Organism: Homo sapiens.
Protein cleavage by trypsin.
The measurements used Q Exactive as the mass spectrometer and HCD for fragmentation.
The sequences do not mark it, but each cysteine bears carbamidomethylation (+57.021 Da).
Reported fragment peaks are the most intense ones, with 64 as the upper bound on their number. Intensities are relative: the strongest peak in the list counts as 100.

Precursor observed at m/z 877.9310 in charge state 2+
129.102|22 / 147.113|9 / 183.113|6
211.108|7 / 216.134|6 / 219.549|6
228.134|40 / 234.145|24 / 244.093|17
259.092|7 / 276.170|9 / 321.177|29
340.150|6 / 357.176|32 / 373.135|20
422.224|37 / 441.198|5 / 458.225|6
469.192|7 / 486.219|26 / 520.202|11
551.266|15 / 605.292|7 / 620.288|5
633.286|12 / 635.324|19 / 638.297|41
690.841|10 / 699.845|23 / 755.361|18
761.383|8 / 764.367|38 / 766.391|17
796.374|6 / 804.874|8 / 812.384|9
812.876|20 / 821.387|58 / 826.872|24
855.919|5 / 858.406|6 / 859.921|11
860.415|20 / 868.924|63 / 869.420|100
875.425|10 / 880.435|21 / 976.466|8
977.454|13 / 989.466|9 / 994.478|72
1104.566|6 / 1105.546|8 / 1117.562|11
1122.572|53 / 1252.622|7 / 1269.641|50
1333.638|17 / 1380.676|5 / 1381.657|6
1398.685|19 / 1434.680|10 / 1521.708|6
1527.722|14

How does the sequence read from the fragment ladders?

The precursor's neutral mass is 1753.847 Da, given m/z 877.9310 and charge 2+.

y series, reading in from the C-terminus, initial value water plus a proton (19.018):
y1 147.113: +128.095 = K
y2 234.145: +87.032 = S
y3 321.177: +87.032 = S
y4 422.224: +101.047 = T
y5 551.266: +129.042 = E
y6 638.297: +87.031 = S
y7 766.391: +128.094 = K
y8 880.435: +114.044 = N
y9 994.478: +114.043 = N
y10 1122.572: +128.094 = K
y11 1269.641: +147.069 = F
y12 1398.685: +129.044 = E
y13 1527.722: +129.037 = E
How far from the last y ion to MH+? 227.13 = a mass that would fit A + R, or L/I + N, or Q + V

b ions: N-terminus first, starting mass one proton (1.007):
b2 228.134: +227.127 = a mass that would fit A + R, or L/I + N, or Q + V
b3 357.176: +129.042 = E
b4 486.219: +129.043 = E
b5 633.286: +147.067 = F
b6 761.383: +128.097 = K
b7 875.425: +114.042 = N
b8 989.466: +114.041 = N
b9 1117.562: +128.096 = K
b11 1333.638: +216.076 = a mass that would fit D + T, or E + S
b12 1434.680: +101.042 = T
b13 1521.708: +87.028 = S
From the final b ion to the whole peptide (MH+ minus water): 215.14 = a mass that would fit K + S

Combined: <gap 227.127>EEFKNNKSETSSK. These steps give only the mass of each gap.

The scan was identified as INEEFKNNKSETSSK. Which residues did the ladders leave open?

IN weighs 227.127, for the gap of 227.127.
Peptide mass: 1753.848 Da (calculated).

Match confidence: 0.99
Marked peaks: 129.102: y1-H2O | 147.113: y1 | 211.108: b2-NH3 | 216.134: y2-H2O | 228.134: b2 | 234.145: y2 | 244.093: int NE | 259.092: int EE | 276.170: int FK | 321.177: y3 | 340.150: b3-NH3 | 357.176: b3 | 373.135: int NEE | 422.224: y4 | 458.225: a4 | 469.192: b4-NH3 | 486.219: b4 | 520.202: int NEEF | 551.266: y5 | 605.292: a5 | 620.288: y6-H2O | 633.286: b5 | 635.324: y11++ | 638.297: y6 | 690.841: y12-H2O++ | 699.845: y12++ | 755.361: y13-H2O++ | 761.383: b6 | 764.367: y13++ | 766.391: y7 | 804.874: b14++ | 812.384: y14-H2O++ | 812.876: y14-NH3++ | 821.387: y14++ | 868.924: precursor-H2O++ | 869.420: precursor-NH3++ | 875.425: b7 | 880.435: y8 | 976.466: y9-H2O | 977.454: y9-NH3 | 989.466: b8 | 994.478: y9 | 1104.566: y10-H2O | 1105.546: y10-NH3 | 1117.562: b9 | 1122.572: y10 | 1252.622: y11-NH3 | 1269.641: y11 | 1333.638: b11 | 1380.676: y12-H2O | 1381.657: y12-NH3 | 1398.685: y12 | 1434.680: b12 | 1521.708: b13 | 1527.722: y13